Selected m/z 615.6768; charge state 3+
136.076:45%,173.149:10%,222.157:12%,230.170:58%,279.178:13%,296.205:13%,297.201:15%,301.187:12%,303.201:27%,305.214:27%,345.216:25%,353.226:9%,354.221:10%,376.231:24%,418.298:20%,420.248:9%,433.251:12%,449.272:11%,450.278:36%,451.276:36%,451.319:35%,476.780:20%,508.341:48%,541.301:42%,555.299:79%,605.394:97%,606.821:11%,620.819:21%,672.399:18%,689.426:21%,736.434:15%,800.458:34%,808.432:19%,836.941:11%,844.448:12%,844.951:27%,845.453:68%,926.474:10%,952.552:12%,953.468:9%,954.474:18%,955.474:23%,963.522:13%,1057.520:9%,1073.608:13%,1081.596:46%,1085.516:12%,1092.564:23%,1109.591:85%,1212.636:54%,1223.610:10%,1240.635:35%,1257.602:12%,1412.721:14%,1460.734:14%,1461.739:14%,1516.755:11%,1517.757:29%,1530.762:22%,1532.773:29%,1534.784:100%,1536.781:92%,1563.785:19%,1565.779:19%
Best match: (tmtpro)-IRDQYEMPGK(tmtpro) (prob. 0.99)
Mass error: -1.4 ppm
Explained intensity: 45%
Bonds covered: 6 of 9
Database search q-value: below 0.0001
Source protein: Titin (TTN, Q8WZ42)
Position in protein: 32933-32942
Organism: Homo sapiens
Residues the ladder does not order: R2-D3, Q4-E6
Peak labels: Imm-Y (136.076), y_3++ (303.201), tag ion (305.214), b_3++ (345.216), b_1 (418.298), y_1 (451.319), y_2 (508.341), b_6++ (555.299), y_3 (605.394), b_7++ (620.819), b_3-NH3 (672.399), b_3 (689.426), y_4 (736.434), b_4-NH3 (800.458), b_5-NH3 (963.522), a_6 (1081.596), b_6-NH3 (1092.564), b_6 (1109.591), a_7 (1212.636), b_7-NH3 (1223.610), b_7 (1240.635)

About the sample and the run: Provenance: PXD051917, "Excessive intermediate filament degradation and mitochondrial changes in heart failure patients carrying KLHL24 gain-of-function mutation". The material is from Homo sapiens. The study asks how a gain-of-function mutation in the ubiquitin ligase adaptor KLHL24 causes heart failure. It compares patient-derived induced pluripotent stem cell cardiomyocytes carrying the mutation with gene-repaired isogenic controls by TMT proteomics, and patient left ventricle tissue with control tissue by label-free proteomics. Protein cleavage by trypsin. Fragmentation was carried out by HCD, with Orbitrap Exploris 480 as the instrument.